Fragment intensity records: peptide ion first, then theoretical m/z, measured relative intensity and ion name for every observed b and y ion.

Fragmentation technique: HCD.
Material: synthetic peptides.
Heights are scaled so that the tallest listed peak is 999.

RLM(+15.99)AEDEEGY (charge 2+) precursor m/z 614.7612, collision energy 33
182.081 999 y1
239.103 729 y2
270.192 30 b2
309.157 10 b5^2
366.671 20 b6^2
368.145 20 y3
417.228 120 b3
488.265 70 b4
617.308 160 b5
732.334 240 b6
861.377 290 b7
990.420 290 b8
1047.441 210 b9

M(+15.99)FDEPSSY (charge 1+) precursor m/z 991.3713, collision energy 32
182.081 110 y1
269.113 170 y2
295.111 529 b2
356.145 120 y3
410.138 749 b3
453.198 999 y4
539.181 390 b4

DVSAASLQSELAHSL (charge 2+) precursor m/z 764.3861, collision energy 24
110.071 20 imm H
132.102 40 y1
215.103 450 b2
219.134 70 y2
302.135 290 b3
356.193 310 y3
373.172 320 b4
427.230 250 y4
444.209 589 b5
499.269 30 y9^2
531.241 260 b6
540.314 290 y5
542.785 30 y10^2
578.304 70 y11^2
613.822 110 y12^2
644.325 130 b7
655.323 80 b13^2
657.338 529 y13^2
669.357 210 y6
756.389 769 y7
772.384 130 b8
859.416 70 b9
884.447 729 y8
988.458 40 b10
997.531 410 y9
1084.563 999 y10
1101.542 50 b11
1155.600 490 y11
1172.579 30 b12
1226.638 130 y12
1313.670 170 y13

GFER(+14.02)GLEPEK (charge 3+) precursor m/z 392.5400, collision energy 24
147.113 70 y1
187.108 40 y3^2
205.097 80 b2
276.155 30 y2
373.208 230 y3
421.740 90 y7^2
486.261 999 y8^2
502.251 40 y4
504.257 10 b4
559.796 50 y9^2
561.278 10 b5
672.356 10 y6
674.362 50 b6
803.405 30 b7

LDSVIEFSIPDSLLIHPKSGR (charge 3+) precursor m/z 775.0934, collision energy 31
175.119 20 y1
229.118 170 b2
232.140 10 y2
316.150 230 b3
319.172 40 y3
415.219 180 b4
447.267 10 y4
454.277 20 y8^2
528.303 40 b5
544.320 390 y5
554.335 90 y10^2
611.849 20 y11^2
657.345 30 b6
660.375 999 y12^2
681.379 310 y6
716.917 170 y13^2
760.433 210 y14^2
794.463 130 y7
833.967 230 y15^2
890.480 30 b16^2
898.489 220 y16^2
907.547 110 y8
955.031 150 y17^2
1020.631 30 y9
1048.081 20 y19^2
1107.663 50 y10
1222.690 30 y11
1319.743 390 y12

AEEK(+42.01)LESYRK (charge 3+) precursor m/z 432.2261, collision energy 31
147.113 60 y1
201.087 340 b2
233.642 10 y3^2
277.158 90 y4^2
303.214 80 y2
330.130 10 b3
341.680 40 y5^2
398.222 110 y6^2
466.277 150 y3
483.274 330 y7^2
500.235 80 b4
547.796 220 y8^2
553.309 859 y4
612.317 140 y9^2
613.319 10 b5
682.352 999 y5
795.436 889 y6
965.541 100 y7

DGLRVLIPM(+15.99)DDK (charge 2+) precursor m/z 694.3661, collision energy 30
147.113 150 y1
262.140 320 y2
377.167 90 y3
442.241 30 b4
524.202 30 y4
541.309 20 b5
621.255 629 y5
636.853 619 y11^2
654.393 150 b6
734.339 40 y6
767.477 999 b7
847.423 20 y7
1011.566 80 b9
1126.593 160 b10
1241.620 70 b11

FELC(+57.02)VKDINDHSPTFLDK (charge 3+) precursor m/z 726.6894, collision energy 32
147.113 250 y1
262.140 360 y2
277.118 999 b2
375.224 150 y3
390.202 160 b3
472.745 130 y8^2
522.292 90 y4
530.259 20 y9^2
550.233 90 b4
587.280 60 y10^2
623.340 40 y5
643.822 150 y11^2
649.301 50 b5
686.322 100 b11^2
701.336 100 y12^2
720.393 599 y6
729.838 140 b12^2
765.383 310 y13^2
777.396 20 b6
807.425 340 y7
814.918 240 y14^2
828.888 70 b14^2
892.423 120 b7
894.933 290 y15^2
902.422 50 b15^2
944.484 130 y8
951.475 360 y16^2
958.964 20 b16^2
1005.507 40 b8
1015.996 50 y17^2
1016.478 110 b17^2
1059.510 40 y9
1119.550 20 b9
1173.553 60 y10
1234.577 120 b10
1286.638 50 y11
1401.664 40 y12
1529.759 20 y13

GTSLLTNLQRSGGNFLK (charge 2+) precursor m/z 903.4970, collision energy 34
147.113 418 y1
159.076 46 b2
246.108 186 b3
260.197 256 y2
359.193 232 b4
407.265 139 y3
472.277 46 b5
521.308 46 y4
573.324 46 b6
617.339 70 y11^2
635.351 93 y6
643.347 46 b13^2
667.862 116 y12^2
687.367 46 b7
722.383 116 y7
724.404 93 y13^2
773.902 116 b15^2
780.946 93 y14^2
800.451 46 b8
824.462 139 y15^2
878.484 209 y8
1006.543 302 y9
1084.611 139 b10
1119.627 232 y10
1171.643 70 b11
1228.664 46 b12
1233.670 488 y11
1285.686 70 b13
1334.718 999 y12
1399.729 256 b14
1447.802 465 y13
1546.797 186 b15
1560.886 46 y14
1647.918 46 y15
1659.881 70 b16

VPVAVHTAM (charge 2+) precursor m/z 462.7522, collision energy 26
150.058 100 y1
197.128 120 b2
221.095 30 y2
296.197 20 b3
322.143 10 y3
352.708 50 b7^2
367.234 20 b4
388.227 50 b8^2
413.218 999 y8^2
459.202 40 y4
558.270 20 y5
603.361 10 b6
629.308 140 y6
704.409 10 b7
728.376 170 y7
825.429 130 y8

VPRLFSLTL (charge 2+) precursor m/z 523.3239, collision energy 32
132.102 360 y1
197.128 30 b2
233.150 729 y2
350.711 40 b6^2
353.230 50 b3
407.253 10 b7^2
457.777 80 b8^2
466.314 30 b4
613.382 130 b5
700.414 460 b6
813.498 999 b7
849.519 30 y7
914.546 290 b8
946.572 120 y8

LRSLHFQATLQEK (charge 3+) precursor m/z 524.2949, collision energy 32
147.113 300 y1
259.153 30 y4^2
270.192 30 b2
276.155 100 y2
304.187 649 b5^2
357.224 30 b3
377.722 240 b6^2
404.214 110 y3
409.224 20 y7^2
441.751 609 b7^2
470.309 270 b4
477.269 340 b8^2
482.759 50 y8^2
517.298 140 y4
527.793 360 b9^2
551.288 50 y9^2
584.335 140 b10^2
607.367 999 b5
618.346 270 y5
648.365 140 b11^2
651.346 30 y11^2
689.383 639 y6
712.886 70 b12^2
754.436 200 b6
817.441 270 y7
882.494 40 b7
953.532 30 b8
964.510 150 y8
1054.579 30 b9
1167.663 40 b10

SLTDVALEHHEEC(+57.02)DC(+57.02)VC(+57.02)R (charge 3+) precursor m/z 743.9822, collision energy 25
175.119 21 y1
201.123 219 b2
302.171 42 b3
417.198 52 b4
516.266 21 b5
587.304 21 b6
594.249 52 y4
616.799 21 b11^2
632.729 52 y9^2
701.258 114 y10^2
709.276 10 y5
765.780 83 y11^2
822.322 270 y12^2
857.840 645 y13^2
907.374 250 y14^2
964.888 291 y15^2
998.349 52 y7
1015.412 999 y16^2
1127.391 62 y8